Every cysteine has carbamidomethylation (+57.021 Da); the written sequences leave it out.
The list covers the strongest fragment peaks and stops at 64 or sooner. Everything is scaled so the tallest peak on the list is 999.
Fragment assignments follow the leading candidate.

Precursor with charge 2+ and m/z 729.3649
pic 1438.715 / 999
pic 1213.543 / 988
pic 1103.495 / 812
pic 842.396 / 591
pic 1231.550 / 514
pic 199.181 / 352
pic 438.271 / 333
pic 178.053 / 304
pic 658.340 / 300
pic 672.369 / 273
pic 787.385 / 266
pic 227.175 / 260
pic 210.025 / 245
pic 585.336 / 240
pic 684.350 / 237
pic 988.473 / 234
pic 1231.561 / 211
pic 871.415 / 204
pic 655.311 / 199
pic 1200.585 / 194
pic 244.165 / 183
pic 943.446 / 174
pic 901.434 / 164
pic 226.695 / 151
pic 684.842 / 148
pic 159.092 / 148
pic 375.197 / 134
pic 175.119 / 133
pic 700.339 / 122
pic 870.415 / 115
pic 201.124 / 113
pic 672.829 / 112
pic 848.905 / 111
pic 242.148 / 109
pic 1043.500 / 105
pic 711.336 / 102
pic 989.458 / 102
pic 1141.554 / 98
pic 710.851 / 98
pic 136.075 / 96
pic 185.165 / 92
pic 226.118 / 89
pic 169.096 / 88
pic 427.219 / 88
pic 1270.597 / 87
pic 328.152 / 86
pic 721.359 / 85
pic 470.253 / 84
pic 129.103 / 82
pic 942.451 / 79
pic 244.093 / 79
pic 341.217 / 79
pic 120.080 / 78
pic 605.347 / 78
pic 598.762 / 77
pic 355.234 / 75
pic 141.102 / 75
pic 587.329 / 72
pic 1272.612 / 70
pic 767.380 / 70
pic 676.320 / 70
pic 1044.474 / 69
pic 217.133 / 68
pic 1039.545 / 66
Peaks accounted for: y1 +R = 175.119; y3 +AE = 375.197; y5 +PL = 585.336; y6 +S = 672.369; y7 +D = 787.385; y8 +N = 901.434; y9 +S = 988.473; y10 +D = 1103.495; y11 +Q = 1231.550; y12++ +L = 672.829; b2 +IL = 227.175; b3 +Q = 355.234; b4 +D = 470.253; y11-H2O = 1213.543; a2 = 199.181
Rank 1: ILQDSNDSPLAER
P(correct): 0.99
Chemical formula: C60H100N18O24 | Monoisotopic mass: 1456.7158 Da | Precursor mass error: -0.4 ppm | Cleavages seen: 10 of 12 | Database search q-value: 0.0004 | Taxon: Homo sapiens | Observed mass: 1456.715 Da | Residues whose order the peaks leave open: P9-L10, A11-E12

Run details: In terms of species, the sample is from Homo sapiens. Sample conditions: material: cell lysate immunoprecipitate; genotype: USP20-Flag overexpression; treatment: control IgG pull-down. Cleaved with trypsin. Data were collected on Orbitrap Exploris 480. Fragments with a clear isotope pattern were recalculated as singly charged ions.